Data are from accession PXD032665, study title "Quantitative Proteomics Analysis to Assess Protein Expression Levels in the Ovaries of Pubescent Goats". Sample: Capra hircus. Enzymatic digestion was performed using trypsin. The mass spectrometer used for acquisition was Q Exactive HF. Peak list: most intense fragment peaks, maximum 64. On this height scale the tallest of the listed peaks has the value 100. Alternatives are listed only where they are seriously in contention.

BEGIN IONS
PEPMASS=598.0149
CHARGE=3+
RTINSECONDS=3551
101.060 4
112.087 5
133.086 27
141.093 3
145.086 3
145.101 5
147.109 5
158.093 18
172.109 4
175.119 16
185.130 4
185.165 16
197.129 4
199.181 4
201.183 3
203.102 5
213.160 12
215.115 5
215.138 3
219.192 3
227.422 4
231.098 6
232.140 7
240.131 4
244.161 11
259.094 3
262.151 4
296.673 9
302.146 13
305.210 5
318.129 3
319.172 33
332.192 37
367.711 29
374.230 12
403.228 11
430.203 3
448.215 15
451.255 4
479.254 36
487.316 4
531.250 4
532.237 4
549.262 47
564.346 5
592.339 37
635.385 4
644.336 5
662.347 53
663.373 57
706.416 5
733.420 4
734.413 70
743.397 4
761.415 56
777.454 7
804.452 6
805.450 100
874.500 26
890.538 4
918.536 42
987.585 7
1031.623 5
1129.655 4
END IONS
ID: [iTRAQ8plex]-C[Propionamide]LAAALIVLTESGR [fairly high, 90%]
Modifications: an iTRAQ 8-plex tag on the N-terminus and propionamide on C1
Elemental formula: C71[13C]7H138N21[15N]O23S
Precursor mass error: -0.1 ppm
Share of listed intensity explained: 78%
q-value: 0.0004
Organism: Capra hircus
Measured neutral mass: 1791.023 Da
Peak assignments: imm. R-NH3 at 112.087, y1-NH3 at 158.093, y1 at 175.119, internal IV-CO at 185.165, internal LT-H2O at 197.129, internal TE-CO at 203.102, internal IV at 213.160, y2-NH3 at 215.115, internal LT at 215.138, internal TE at 231.098, y2 at 232.140, y3-NH3 at 302.146, whole tag at 305.210, internal TES at 318.129, y3 at 319.172, y4-H2O at 430.203, y4 at 448.215, b1 at 479.254, y5-H2O at 531.250, y5-NH3 at 532.237, y5 at 549.262, a2 at 564.346, b2 at 592.339, a3 at 635.385, y6-H2O at 644.336, y6 at 662.347, b3 at 663.373, b4 at 734.413, y7-H2O at 743.397, y7 at 761.415, a5 at 777.454, b5 at 805.450, y8 at 874.500, a6 at 890.538, b6 at 918.536, y9 at 987.585, b7 at 1031.623, y11 at 1129.655